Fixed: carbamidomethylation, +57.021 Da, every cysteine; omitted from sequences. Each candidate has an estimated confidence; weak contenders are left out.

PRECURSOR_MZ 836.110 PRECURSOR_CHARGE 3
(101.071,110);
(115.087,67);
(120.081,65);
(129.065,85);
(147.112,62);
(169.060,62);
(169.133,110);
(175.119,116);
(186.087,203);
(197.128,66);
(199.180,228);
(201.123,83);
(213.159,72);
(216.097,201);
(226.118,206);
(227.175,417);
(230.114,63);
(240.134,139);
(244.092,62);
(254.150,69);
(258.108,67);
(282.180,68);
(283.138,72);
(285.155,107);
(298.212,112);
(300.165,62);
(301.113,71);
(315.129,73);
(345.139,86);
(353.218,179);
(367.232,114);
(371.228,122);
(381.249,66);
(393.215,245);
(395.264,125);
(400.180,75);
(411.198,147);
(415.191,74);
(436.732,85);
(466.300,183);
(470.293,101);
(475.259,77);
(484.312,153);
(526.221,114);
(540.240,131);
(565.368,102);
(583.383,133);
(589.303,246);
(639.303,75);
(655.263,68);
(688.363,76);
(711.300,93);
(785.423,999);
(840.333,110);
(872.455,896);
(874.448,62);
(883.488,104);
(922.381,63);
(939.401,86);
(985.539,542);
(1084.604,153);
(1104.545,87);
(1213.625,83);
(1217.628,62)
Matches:
  ILASVVGQDPQGQEVLSPVNAQTR - near certain
Monoisotopic mass: 2505.3187 Da; Bonds covered: 13 of 23; Residues whose order the peaks leave open: S4-V5, G7-D9, P10-E14, A21-T23
Fragment annotation:
(101.071,110) Q immonium;
(115.087,67) unknown;
(120.081,65) unknown;
(129.065,85) unknown;
(147.112,62) unknown;
(169.060,62) unknown;
(169.133,110) internal PV-CO;
(175.119,116) y1;
(186.087,203) internal GQ;
(197.128,66) internal PV;
(199.180,228) a2;
(201.123,83) internal LS;
(213.159,72) internal VL;
(216.097,201) internal QD-CO;
(226.118,206) internal PQ;
(227.175,417) b2;
(230.114,63) internal QT;
(240.134,139) unknown;
(244.092,62) internal QD;
(254.150,69) unknown;
(258.108,67) internal QE;
(282.180,68) unknown;
(283.138,72) internal PQG;
(285.155,107) internal VGQ;
(298.212,112) b3;
(300.165,62) unknown;
(301.113,71) internal GQD;
(315.129,73) internal GQE;
(345.139,86) unknown;
(353.218,179) unknown;
(367.232,114) b4-H2O;
(371.228,122) internal LASV;
(381.249,66) unknown;
(393.215,245) y7++;
(395.264,125) unknown;
(400.180,75) internal VGQD;
(411.198,147) internal PQGQ;
(415.191,74) internal NAQT;
(436.732,85) y8++;
(466.300,183) b5-H2O;
(470.293,101) unknown;
(475.259,77) y4;
(484.312,153) b5;
(526.221,114) unknown;
(540.240,131) internal PQGQE;
(565.368,102) b6-H2O;
(583.383,133) b6;
(589.303,246) y5;
(639.303,75) internal PQGQEV;
(655.263,68) unknown;
(688.363,76) y6;
(711.300,93) unknown;
(785.423,999) y7;
(840.333,110) unknown;
(872.455,896) y8;
(874.448,62) unknown;
(883.488,104) b9;
(922.381,63) unknown;
(939.401,86) unknown;
(985.539,542) y9;
(1084.604,153) y10;
(1104.545,87) unknown;
(1213.625,83) unknown;
(1217.628,62) unknown

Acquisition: Peptides were generated by digestion with trypsin. Fragment spectra were generated by HCD and measured on Q Exactive.